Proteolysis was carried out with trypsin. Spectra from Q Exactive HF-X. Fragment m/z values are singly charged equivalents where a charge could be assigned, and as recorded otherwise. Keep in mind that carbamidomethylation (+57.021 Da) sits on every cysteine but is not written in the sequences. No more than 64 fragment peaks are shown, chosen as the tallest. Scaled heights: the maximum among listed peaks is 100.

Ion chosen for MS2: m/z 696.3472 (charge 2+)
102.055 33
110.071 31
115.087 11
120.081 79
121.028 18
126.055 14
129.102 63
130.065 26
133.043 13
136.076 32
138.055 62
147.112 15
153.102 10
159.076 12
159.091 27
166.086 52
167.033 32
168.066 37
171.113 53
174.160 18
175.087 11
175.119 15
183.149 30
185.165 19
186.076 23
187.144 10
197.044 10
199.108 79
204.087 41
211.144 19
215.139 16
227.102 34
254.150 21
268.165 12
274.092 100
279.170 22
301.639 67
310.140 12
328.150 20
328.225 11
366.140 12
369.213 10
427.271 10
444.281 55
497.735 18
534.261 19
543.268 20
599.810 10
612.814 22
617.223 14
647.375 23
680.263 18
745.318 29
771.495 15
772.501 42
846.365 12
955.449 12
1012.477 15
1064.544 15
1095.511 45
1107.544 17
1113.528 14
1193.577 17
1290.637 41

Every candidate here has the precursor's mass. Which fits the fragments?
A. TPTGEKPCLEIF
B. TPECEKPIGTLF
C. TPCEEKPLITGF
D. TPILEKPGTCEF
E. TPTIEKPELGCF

Pick B, TPECEKPIGTLF.

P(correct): 99%
Assignments:
- b(2), 199.108
- immonium F, 120.081
- a(2), 171.113
- y(1), 166.086
- b(10)-H2O, 1095.511
- y(11), 1290.637
- immonium E, 102.055
- b(6), 745.318
- y(6), 647.375
- y(2), 279.170
- b(3), 328.150
- b(9)-H2O(2+), 497.735
- y(10), 1193.577
- b(9), 1012.477
- y(9), 1064.544
- b(10), 1113.528
- b(5), 617.223
- immonium C(cam), 133.043
- b(8), 955.449
- int PIG, 268.165
- b(3)-H2O, 310.140
- int PIGT, 369.213